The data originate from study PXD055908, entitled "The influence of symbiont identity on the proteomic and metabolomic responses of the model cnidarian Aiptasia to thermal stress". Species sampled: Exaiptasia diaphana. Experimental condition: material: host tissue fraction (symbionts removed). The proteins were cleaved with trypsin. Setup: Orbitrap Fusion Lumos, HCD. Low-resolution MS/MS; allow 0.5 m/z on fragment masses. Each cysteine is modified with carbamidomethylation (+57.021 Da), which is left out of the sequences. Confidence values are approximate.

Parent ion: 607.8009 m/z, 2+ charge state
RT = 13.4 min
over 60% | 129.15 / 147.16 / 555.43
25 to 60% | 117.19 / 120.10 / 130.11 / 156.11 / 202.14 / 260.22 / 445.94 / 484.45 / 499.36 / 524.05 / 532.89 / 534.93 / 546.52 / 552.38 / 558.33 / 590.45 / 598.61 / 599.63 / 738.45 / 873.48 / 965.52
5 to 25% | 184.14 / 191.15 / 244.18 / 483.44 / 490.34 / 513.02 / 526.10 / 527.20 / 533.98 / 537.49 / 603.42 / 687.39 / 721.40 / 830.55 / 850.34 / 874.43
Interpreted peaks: y(1) +K (147.16); y(5) (490.34); y(6) +L (603.42); y(8) +NI (830.55); y(9)++ +H (484.45); b(4) (499.36); b(10)++ (534.93); y(1)-H2O (129.15); b(8)-NH3 (850.34); prec-H2O++ (598.61); prec-NH3++ (599.63)
Sequence: SCHNILAANSK
Confidence: 99%
Competing matches: none close
Modified residues: only the fixed ones | Elemental formula: C49H83N17O17S | Theoretical neutral mass: 1213.5874 Da | Intensity explained: 32% | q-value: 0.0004 | Protein: Fibrinogen C-terminal domain-containing protein (A0A913XS20) | Position in protein: 88-98 | Neutral mass: 1213.587 Da | Residues whose order the peaks leave open: S1-C2, A7-S10